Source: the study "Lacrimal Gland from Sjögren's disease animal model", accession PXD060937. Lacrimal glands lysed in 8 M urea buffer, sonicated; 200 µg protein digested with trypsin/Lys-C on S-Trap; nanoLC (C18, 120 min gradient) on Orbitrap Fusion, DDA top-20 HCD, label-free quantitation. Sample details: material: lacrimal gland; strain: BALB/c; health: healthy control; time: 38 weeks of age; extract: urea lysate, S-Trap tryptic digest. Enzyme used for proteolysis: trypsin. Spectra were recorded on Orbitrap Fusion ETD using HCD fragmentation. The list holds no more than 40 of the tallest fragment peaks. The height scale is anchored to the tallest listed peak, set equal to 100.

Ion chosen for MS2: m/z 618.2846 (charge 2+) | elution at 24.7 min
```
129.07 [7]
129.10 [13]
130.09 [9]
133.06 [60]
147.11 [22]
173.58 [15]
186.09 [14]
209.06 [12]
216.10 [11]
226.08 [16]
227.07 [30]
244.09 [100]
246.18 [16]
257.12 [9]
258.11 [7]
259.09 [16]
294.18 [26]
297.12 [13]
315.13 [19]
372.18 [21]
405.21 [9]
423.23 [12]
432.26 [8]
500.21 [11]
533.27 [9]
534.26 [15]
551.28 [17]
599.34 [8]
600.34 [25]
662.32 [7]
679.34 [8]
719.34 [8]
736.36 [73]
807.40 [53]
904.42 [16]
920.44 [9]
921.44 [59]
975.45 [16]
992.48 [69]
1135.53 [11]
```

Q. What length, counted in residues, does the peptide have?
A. 11 residues in total.

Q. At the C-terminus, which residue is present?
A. K = lysine.

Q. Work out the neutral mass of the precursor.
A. Using (m/z − 1.00728) × 2, the mass is 1234.555 Da.

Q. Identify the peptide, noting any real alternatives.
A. DQANAGQQEFK (prob. 0.99)

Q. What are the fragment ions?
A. 147.11: y1 +K, 294.18: y2 +F, 423.23: y3 +E, 551.28: y4 +Q, 679.34: y5 +Q, 736.36: y6 +G, 807.40: y7 +A, 921.44: y8 +N, 992.48: y9 +A, 244.09: b2 +DQ, 315.13: b3 +A, 500.21: b5 +NA, 129.10: y1-H2O, 130.09: y1-NH3, 405.21: y3-H2O, 533.27: y4-H2O, 534.26: y4-NH3, 662.32: y5-NH3, 719.34: y6-NH3, 904.42: y8-NH3, 975.45: y9-NH3, 226.08: b2-H2O, 227.07: b2-NH3, 297.12: b3-H2O, 216.10: a2, 129.07: internal AG, 186.09: internal AN, 257.12: internal QQ, 258.11: internal QE

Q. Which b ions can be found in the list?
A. b2, b3 and b5.

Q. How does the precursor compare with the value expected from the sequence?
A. The mass error is -2.6 ppm, as the calculated m/z is 618.2862.

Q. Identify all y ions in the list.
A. y1, y2, y3, y4, y5, y6, y7, y8 and y9.

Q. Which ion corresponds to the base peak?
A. m/z 244.09: b2, the first 2 residues (DQ), charge 1+.